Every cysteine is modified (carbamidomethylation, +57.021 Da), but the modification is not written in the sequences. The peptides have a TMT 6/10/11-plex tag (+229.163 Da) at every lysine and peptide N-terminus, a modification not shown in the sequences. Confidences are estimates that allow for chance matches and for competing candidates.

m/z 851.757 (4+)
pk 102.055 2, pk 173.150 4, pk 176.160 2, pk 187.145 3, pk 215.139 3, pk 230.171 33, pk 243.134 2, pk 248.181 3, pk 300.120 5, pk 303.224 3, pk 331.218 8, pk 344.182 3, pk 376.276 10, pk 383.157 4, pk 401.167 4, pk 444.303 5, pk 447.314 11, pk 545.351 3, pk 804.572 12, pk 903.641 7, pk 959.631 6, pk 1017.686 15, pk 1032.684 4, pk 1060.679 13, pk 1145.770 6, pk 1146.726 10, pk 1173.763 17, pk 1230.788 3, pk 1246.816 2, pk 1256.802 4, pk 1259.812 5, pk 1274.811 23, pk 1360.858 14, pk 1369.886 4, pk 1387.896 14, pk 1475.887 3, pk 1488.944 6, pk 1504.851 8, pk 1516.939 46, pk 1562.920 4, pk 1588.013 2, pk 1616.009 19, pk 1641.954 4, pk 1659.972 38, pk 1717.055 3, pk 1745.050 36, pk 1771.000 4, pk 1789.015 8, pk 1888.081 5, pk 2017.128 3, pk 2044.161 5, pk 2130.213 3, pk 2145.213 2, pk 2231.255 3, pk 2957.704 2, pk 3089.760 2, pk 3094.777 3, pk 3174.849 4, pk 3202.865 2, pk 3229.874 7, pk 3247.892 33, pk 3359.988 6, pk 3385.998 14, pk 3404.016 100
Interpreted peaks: y1 +K = 376.28; y2 +A = 447.31; y3 +K = 804.57; y4 +V = 903.64; y5 +N = 1017.69; y6 +E = 1146.73; y7 +I = 1259.81; y8 +T = 1360.86; y9 +D = 1475.89; y10 +S = 1562.92; y11 +P = 1659.97; y12 +E = 1789.02; y13 +V = 1888.08; y14 +E = 2017.13; y15 +L = 2130.21; y16 +T = 2231.26; b1 +T = 331.22; b2 +L = 444.30; b3 +T = 545.35; b5 +GK = 959.63; b6 +T = 1060.68; b7 +I = 1173.76; b8 +T = 1274.81; b9 +L = 1387.90; b10 +E = 1516.94; b11 +V = 1616.01; b12 +E = 1745.05; b15 +PSD = 2044.16; b16 +T = 2145.21; b21 = 2957.70; y11-H2O = 1641.95; y12-H2O = 1771.00; b8-H2O = 1256.80; b9-H2O = 1369.89; a1 = 303.22; a6 = 1032.68; a7 = 1145.77; a8 = 1246.82; a10 = 1488.94; a11 = 1588.01; a12 = 1717.06; parent = 3404.02; int(LT-CO) = 187.15; int(LT) = 215.14; int(LE) = 243.13; int(PSD) = 300.12; int(TLE) = 344.18; int(PSDT) = 401.17; imm. E = 102.06; tag ion = 230.17
Possible sequences:
  TLTGKTITLEVEPSDTIENVKAK	0.99
Calculated mass: 3402.9997 Da; Bond coverage: 21 of 22; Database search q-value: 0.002; Measured neutral mass: 3402.999 Da; Order taken from the database: G4-K5

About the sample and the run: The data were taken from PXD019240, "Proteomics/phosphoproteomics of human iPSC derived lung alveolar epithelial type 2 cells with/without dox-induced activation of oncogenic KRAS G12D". The biological material was derived from Homo sapiens. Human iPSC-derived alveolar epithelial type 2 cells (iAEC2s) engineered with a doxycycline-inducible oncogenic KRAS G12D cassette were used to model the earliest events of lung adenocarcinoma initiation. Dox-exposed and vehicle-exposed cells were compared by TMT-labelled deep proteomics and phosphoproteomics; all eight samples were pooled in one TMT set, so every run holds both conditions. Sample details: strain: iPSC line with NKX2-1 GFP and SFTPC tdTomato reporters; material: iPSC-derived alveolar epithelial type 2 cells; genotype: doxycycline-inducible KRAS G12D in AAVS1; extract: whole proteome; tmt mix: doxycycline vs vehicle. The proteins were cleaved with trypsin. The instrument was Q Exactive HF-X. These are deconvoluted peaks, so an ion of higher charge, the precursor included, can appear at its 1+ m/z.